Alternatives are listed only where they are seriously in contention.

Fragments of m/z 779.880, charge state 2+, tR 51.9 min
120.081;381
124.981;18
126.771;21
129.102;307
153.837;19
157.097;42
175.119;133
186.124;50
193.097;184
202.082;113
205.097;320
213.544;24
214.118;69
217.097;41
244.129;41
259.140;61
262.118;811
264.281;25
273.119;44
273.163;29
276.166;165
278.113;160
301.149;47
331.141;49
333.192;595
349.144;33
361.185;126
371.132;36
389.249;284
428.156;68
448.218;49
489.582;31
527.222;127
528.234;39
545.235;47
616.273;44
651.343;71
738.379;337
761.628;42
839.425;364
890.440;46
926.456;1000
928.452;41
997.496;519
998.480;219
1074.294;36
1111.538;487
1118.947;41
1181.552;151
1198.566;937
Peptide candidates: {"FGGVSNASTSFDITR": "50%", "FGGVSNASTSFDLTR": "50%"}
Measured neutral mass: 1557.745 Da
Marked peaks under the best match: immonium F 120.081; GV-CO internal 129.102; GV internal 157.097; y1 175.119; SN internal 202.082; b2 205.097; GGV internal 214.118; GVS internal 244.129; y2-NH3 259.140; b3 262.118; SNA internal 273.119; y2 276.166; VSN internal 301.149; a4 333.192; b4 361.185; y3 389.249; b5 448.218; b6-NH3 545.235; b7-NH3 616.273; y5 651.343; y6 738.379; y7 839.425; y8 926.456; y9 997.496; y10 1111.538; y11 1198.566

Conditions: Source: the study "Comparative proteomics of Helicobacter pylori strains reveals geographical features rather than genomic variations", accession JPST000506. Sample details: organism: Helicobacter pylori. Peptides were generated by digestion with trypsin.